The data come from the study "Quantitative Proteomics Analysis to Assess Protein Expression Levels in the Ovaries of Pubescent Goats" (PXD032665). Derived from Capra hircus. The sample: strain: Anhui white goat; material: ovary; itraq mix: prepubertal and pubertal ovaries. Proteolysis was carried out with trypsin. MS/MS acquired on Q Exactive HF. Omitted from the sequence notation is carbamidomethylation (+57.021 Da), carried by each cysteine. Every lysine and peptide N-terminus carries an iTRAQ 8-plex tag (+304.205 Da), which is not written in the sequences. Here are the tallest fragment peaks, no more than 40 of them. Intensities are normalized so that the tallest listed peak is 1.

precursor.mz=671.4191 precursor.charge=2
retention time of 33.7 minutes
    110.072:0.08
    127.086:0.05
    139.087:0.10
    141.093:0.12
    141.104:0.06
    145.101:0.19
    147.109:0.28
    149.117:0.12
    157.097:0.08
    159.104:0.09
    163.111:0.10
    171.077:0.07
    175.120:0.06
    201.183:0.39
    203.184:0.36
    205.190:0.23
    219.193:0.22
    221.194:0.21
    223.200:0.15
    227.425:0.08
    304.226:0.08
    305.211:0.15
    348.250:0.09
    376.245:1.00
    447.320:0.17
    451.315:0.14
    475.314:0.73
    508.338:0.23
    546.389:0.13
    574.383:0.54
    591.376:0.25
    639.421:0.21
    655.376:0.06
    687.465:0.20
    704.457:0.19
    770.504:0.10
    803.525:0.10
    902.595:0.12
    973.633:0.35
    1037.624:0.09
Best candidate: AVVLM[Oxidation]GK
Chance of being right: 99%
Alternatives: nothing close
Mods: oxidation on M5
Mass error: -5.6 ppm
Intensity explained: 55%
Bond coverage: 6 of 6
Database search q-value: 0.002
Residues the ladder does not order: none
Peak assignments:
mz,ion
451.315,y1 +K
508.338,y2 +G
655.376,y3 +M[Oxidation]
376.245,b1 +A
475.314,b2 +V
574.383,b3 +V
687.465,b4 +L
591.376,y3-CH4SO
704.457,y4-CH4SO
803.525,y5-CH4SO
902.595,y6-CH4SO
770.504,b5-CH4SO
348.250,a1
447.320,a2
546.389,a3
639.421,prec-CH4SO 2+
305.211,tag ion